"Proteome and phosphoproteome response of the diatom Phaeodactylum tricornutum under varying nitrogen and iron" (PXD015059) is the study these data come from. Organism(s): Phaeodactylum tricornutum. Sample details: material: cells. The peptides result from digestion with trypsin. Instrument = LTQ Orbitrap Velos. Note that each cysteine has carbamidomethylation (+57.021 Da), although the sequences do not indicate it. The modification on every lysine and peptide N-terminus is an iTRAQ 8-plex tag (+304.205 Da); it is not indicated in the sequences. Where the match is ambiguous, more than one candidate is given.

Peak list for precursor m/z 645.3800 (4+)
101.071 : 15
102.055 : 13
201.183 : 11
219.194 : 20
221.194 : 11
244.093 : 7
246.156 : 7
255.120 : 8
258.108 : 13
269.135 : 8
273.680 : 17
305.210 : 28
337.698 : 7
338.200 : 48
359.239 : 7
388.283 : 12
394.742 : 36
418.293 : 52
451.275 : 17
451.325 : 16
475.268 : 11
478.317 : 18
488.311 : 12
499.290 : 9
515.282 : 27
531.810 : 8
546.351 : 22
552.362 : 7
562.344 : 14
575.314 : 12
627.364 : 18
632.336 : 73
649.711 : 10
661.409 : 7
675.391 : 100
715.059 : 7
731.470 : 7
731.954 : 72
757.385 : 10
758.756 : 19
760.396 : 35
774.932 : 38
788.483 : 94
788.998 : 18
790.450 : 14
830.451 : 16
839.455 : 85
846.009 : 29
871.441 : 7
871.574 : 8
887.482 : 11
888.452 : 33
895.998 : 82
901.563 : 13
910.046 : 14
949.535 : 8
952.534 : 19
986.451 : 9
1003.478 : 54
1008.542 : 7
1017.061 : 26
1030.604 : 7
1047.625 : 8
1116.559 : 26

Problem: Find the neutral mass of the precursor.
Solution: It is 2577.491 Da, since (m/z − 1.00728) × 4 gives that value.

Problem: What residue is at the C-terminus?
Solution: Arginine, i.e. R.

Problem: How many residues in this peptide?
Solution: Its length is 17 residues.

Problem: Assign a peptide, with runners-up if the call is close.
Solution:
- IQELLEKIDQQGSELAR | 0.90

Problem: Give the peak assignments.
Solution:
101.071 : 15 imm(Q)
102.055 : 13 imm(E)
201.183 : 11 unknown
219.194 : 20 unknown
221.194 : 11 unknown
244.093 : 7 internal-DQ
246.156 : 7 y2
255.120 : 8 unknown
258.108 : 13 internal-QE
269.135 : 8 unknown
273.680 : 17 unknown
305.210 : 28 whole tag
337.698 : 7 unknown
338.200 : 48 unknown
359.239 : 7 y3
388.283 : 12 unknown
394.742 : 36 unknown
418.293 : 52 b1
451.275 : 17 unknown
451.325 : 16 unknown
475.268 : 11 unknown
478.317 : 18 unknown
488.311 : 12 unknown
499.290 : 9 unknown
515.282 : 27 unknown
531.810 : 8 unknown
546.351 : 22 b2
552.362 : 7 unknown
562.344 : 14 unknown
575.314 : 12 y5
627.364 : 18 unknown
632.336 : 73 y6
649.711 : 10 unknown
661.409 : 7 unknown
675.391 : 100 b3
715.059 : 7 unknown
731.470 : 7 unknown
731.954 : 72 b7++
757.385 : 10 unknown
758.756 : 19 unknown
760.396 : 35 y7
774.932 : 38 y11++
788.483 : 94 b4
788.998 : 18 unknown
790.450 : 14 unknown
830.451 : 16 y12-H2O++
839.455 : 85 y12++
846.009 : 29 b9++
871.441 : 7 unknown
871.574 : 8 unknown
887.482 : 11 y13-NH3++
888.452 : 33 y8
895.998 : 82 y13++
901.563 : 13 b5
910.046 : 14 b10++
949.535 : 8 unknown
952.534 : 19 y14++
986.451 : 9 y9-NH3
1003.478 : 54 y9
1008.542 : 7 y15-NH3++
1017.061 : 26 y15++
1030.604 : 7 b6
1047.625 : 8 unknown
1116.559 : 26 y10